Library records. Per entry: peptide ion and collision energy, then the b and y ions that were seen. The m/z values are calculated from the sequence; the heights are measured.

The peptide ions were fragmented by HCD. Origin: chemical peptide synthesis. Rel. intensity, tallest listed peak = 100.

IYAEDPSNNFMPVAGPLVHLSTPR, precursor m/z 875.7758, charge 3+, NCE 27
175.119 1 y1
272.172 7 y2
277.155 62 b2
348.192 28 b3
355.701 6 y6^2+
373.219 4 y3
405.235 2 y7^2+
460.251 11 y4
477.234 10 b4
510.303 14 y9^2+
538.814 17 y10^2+
573.336 11 y5
574.333 19 y11^2+
592.261 30 b5
623.867 2 y12^2+
672.393 76 y13^2+
689.314 1 b6
710.394 25 y6
737.914 23 y14^2+
776.346 2 b7
809.463 8 y7
811.448 11 y15^2+
868.469 7 y16^2+
890.389 3 b8
922.547 1 y8
925.491 6 y17^2+
969.007 8 y18^2+
1004.432 8 b9
1017.533 100 y19^2+
1019.600 16 y9
1075.047 24 y20^2+
1076.621 27 y10
1139.568 15 y21^2+
1147.658 19 y11
1151.500 10 b10
1175.086 30 y22^2+
1246.727 3 y12
1256.618 5 y23^2+
1282.541 9 b11
1343.779 50 y13
1474.820 6 y14
1478.662 1 b13
1606.721 1 b15
1621.888 1 y15

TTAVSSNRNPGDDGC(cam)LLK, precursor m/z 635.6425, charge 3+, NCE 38
147.113 100 y1
203.103 72 b2
260.197 69 y2
274.140 29 b3
373.208 4 b4
373.281 21 y3
487.734 9 y9^2+
533.312 6 y4
590.333 49 y5
622.806 4 y11^2+
679.828 8 y12^2+
705.360 38 y6
723.344 22 y13^2+
766.860 92 y14^2+
816.394 39 y15^2+
820.387 15 y7
851.912 44 y16^2+
877.408 14 y8
902.436 6 y17^2+
931.459 10 b9
974.461 35 y9
1088.504 6 y10
1372.609 8 b14

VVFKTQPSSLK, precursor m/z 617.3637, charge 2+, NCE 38
147.113 29 y1
199.144 32 b2
260.197 11 y2
347.229 10 y3
434.261 6 y4
444.761 9 y8^2+
518.295 4 y9^2+
531.314 100 y5
659.372 9 y6
760.420 49 y7
888.515 28 y8
1035.583 29 y9